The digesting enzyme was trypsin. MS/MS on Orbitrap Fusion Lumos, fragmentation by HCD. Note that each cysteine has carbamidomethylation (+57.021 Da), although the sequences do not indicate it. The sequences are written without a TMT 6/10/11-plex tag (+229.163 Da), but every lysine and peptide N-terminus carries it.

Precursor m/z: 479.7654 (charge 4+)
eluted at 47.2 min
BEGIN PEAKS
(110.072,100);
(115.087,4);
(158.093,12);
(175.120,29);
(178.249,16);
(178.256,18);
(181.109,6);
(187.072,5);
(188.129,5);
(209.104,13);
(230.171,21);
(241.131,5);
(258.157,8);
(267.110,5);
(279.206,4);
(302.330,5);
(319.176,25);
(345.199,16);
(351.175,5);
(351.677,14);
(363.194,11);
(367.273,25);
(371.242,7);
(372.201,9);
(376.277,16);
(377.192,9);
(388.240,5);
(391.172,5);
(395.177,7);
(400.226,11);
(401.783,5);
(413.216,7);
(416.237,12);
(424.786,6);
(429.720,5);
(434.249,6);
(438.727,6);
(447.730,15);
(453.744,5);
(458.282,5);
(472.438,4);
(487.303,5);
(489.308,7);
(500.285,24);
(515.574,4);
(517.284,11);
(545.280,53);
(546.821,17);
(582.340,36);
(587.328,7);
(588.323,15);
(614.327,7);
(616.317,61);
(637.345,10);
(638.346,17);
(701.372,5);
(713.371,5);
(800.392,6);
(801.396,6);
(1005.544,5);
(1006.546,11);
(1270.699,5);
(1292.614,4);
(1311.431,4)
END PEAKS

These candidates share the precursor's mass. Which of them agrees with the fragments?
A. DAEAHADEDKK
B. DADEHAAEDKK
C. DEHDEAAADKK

Result: A, DAEAHADEDKK. Looking at matched b and y ions, we get 12 for A, 6 for B and 4 for C.

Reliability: secure
Peak assignments:
mz,ion
110.07,imm H
181.11,AH-CO internal
187.07,AD internal
209.10,AH internal
230.17,intact tag
345.20,b1
367.27,y2^2+
376.28,y1
377.19,b5^2+
388.24,a2
416.24,b2
424.79,y3^2+
434.25,y7^3+
489.31,y4^2+
517.28,a3
545.28,b3
546.82,y5^2+
582.34,y6^2+
588.32,a4
616.32,b4